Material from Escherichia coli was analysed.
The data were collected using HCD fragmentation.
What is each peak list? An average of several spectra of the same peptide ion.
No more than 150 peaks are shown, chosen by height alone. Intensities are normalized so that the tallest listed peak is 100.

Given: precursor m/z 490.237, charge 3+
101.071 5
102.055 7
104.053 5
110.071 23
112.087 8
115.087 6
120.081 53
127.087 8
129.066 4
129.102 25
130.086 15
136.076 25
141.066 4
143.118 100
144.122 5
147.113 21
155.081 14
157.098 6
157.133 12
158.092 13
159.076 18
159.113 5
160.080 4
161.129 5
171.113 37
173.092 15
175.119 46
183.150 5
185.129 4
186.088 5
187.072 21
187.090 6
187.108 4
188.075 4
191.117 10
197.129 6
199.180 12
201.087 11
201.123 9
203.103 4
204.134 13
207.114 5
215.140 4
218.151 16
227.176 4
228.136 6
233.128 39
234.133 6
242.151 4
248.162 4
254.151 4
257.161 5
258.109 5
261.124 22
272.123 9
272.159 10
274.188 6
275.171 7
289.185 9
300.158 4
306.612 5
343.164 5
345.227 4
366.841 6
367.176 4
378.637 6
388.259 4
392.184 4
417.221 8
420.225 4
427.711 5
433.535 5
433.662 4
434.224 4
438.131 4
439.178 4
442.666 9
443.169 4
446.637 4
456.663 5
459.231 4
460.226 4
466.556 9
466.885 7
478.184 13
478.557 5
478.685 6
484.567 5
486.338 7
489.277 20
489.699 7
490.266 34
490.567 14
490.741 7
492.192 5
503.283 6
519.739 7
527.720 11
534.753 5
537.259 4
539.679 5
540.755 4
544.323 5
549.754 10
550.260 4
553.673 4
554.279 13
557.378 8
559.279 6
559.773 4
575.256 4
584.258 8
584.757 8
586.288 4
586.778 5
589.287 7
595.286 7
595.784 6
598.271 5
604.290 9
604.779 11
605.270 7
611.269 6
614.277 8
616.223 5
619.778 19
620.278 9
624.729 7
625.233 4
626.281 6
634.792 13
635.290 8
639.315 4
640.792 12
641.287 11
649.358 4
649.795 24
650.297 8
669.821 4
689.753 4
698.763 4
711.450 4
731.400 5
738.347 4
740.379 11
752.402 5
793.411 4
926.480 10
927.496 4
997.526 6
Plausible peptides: {"AVAEAC[Carbamidomethyl]GSQAVIVR with a potassium ion in place of a proton (+37.956 Da) (unlocalised)": "strong, 90%"}
Protein: Phosphoenolpyruvate-protein phosphotransferase (ptsI, P08839)
Location: 319-332
Annotated peaks:
  143.118 a2
  175.119 y1
  171.113 b2
  649.795 y12++
  158.092 y1-NH3
  640.792 y12-H2O++
  641.287 y12-H2O++ isotope
  466.556 y13+++
  557.378 y5
  650.297 y12++ isotope
  614.277 y11++
  112.087 imm R-NH3
  486.338 y4
  605.270 y11-H2O++
  466.885 y13+++ isotope
  274.188 y2
  484.567 precursor-NH3+++
  433.535 y12+++
  101.071 imm Q
  144.122 a2 isotope
  257.161 y2-NH3
  242.151 b3